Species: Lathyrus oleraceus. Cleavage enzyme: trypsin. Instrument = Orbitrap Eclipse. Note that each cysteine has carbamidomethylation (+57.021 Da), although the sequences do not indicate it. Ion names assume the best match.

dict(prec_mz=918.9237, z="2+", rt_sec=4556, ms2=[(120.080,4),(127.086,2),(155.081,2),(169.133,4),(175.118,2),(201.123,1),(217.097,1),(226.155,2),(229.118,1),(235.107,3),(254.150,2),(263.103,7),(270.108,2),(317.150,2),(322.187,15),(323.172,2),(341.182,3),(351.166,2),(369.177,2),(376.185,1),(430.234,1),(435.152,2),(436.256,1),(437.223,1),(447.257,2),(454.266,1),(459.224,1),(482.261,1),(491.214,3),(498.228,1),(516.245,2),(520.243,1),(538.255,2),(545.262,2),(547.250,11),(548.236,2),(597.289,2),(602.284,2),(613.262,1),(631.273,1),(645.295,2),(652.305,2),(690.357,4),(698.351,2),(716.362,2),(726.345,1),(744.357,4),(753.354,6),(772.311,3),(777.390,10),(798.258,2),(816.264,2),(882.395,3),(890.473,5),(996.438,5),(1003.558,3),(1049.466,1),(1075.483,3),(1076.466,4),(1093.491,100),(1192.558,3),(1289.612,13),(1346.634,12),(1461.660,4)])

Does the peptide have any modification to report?
No modification to report.

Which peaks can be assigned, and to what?
y1 at 175.118, y2 at 322.187, y5 at 652.305, y6 at 753.354, y7 at 882.395, y8 at 996.438, y9 at 1093.491, y9²⁺ at 547.250, y10 at 1192.558, y11 at 1289.612, y12 at 1346.634, y13 at 1461.660, b2 at 263.103, b3 at 376.185, b4 at 491.214, b5 at 548.236, b7 at 744.357, y9-H2O at 1075.483, y9-NH3 at 1076.466, b7-H2O at 726.345, a2 at 235.107, a5 at 520.243, a7 at 716.362, int(GP-CO) at 127.086, int(GP) at 155.081, int(DL-CO) at 201.123, int(DL) at 229.118, int(GPV) at 254.150, int(DGP) at 270.108, int(DGPV) at 369.177, imm. F at 120.080

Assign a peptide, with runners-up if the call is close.
FDLDGPVPNETNTDFR
Posterior probability: 99%
Could also be: n/a

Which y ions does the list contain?
y1, y2, y5, y6, y7, y8, y9, y10, y11, y12 and y13.

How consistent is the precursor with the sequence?
The calculated value is m/z 918.9236, and the resulting error is +0.1 ppm.